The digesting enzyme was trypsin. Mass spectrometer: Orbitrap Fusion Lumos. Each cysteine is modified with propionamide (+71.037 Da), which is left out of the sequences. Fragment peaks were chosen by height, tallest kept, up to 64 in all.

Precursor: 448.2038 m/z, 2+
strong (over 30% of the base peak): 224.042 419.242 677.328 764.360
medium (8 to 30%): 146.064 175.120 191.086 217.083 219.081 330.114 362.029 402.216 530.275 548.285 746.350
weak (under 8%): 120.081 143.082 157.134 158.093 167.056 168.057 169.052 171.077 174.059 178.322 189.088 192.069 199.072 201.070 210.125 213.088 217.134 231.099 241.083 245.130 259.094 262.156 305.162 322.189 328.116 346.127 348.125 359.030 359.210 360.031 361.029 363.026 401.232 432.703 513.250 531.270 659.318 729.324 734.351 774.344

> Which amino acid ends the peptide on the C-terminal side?
Arginine, symbol R.

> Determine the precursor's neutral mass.
M = (m/z − 1.00728) × 2 = 894.393 Da.

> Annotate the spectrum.
175.12 [y1] | 322.19 [y2] | 419.24 [y3] | 548.29 [y4] | 677.33 [y5] | 764.36 [y6] | 219.08 [b2] | 348.13 [b3] | 158.09 [y1-NH3] | 305.16 [y2-NH3] | 401.23 [y3-H2O] | 402.22 [y3-NH3] | 530.28 [y4-H2O] | 659.32 [y5-H2O] | 746.35 [y6-H2O] | 201.07 [b2-H2O] | 330.11 [b3-H2O] | 191.09 [a2] | 189.09 [internal SE-CO] | 199.07 [internal SE-H2O] | 217.08 [internal SE] | 217.13 [internal PF-CO] | 231.10 [internal EE-CO] | 241.08 [internal EE-H2O] | 245.13 [internal PF] | 259.09 [internal EE] | 328.12 [internal SEE-H2O] | 346.13 [internal SEE] | 120.08 [imm. F]

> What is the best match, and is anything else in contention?
- MSEEPFR: 0.99